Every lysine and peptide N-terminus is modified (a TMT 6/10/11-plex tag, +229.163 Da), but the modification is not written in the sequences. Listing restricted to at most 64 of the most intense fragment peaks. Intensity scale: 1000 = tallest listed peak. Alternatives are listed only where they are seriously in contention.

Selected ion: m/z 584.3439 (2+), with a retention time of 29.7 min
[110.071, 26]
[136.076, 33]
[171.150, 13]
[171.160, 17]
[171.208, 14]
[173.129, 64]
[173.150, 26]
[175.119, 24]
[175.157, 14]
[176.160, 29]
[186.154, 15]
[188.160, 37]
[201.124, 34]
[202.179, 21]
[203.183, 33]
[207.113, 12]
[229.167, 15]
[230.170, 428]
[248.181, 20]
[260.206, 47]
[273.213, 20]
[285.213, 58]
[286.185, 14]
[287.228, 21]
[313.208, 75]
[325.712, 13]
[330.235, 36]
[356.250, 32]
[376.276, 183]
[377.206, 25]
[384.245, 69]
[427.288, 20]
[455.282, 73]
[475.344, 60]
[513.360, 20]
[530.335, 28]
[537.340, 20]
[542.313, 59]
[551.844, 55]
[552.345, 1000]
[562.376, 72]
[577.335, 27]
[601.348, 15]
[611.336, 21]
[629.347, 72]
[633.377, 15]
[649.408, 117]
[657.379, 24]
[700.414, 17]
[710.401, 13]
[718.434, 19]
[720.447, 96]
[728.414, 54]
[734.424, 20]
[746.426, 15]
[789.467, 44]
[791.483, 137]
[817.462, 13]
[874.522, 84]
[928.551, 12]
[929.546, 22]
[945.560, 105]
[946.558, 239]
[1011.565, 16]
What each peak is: 552.345 (p-CH4SO²⁺) | 230.170 (whole tag) | 376.276 (y1) | 791.483 (y6) | 649.408 (y4) | 720.447 (y5) | 455.282 (b3-CH4SO) | 629.347 (b5-CH4SO) | 562.376 (y3) | 384.245 (b2-CH4SO) | 475.344 (y2) | 542.313 (b4-CH4SO) | 728.414 (b6-CH4SO) | 377.206 (b1)
Ranked matches:
1. M[Oxidation]AASSVK - 0.99
Monoisotopic mass: 1166.6735 Da; Share of listed intensity explained: 60%; Species: Homo sapiens; Precursor neutral mass: 1166.673 Da; Residues whose order the peaks leave open: none

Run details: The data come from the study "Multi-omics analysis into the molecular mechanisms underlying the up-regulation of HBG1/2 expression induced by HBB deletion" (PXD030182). The sample was sourced from Homo sapiens. Sample details: strain: HUDEP2; material: cells; mixed conditions: wild type and HBB knockout. Proteolytic enzyme: trypsin. How were the spectra acquired? On LTQ Orbitrap, using HCD.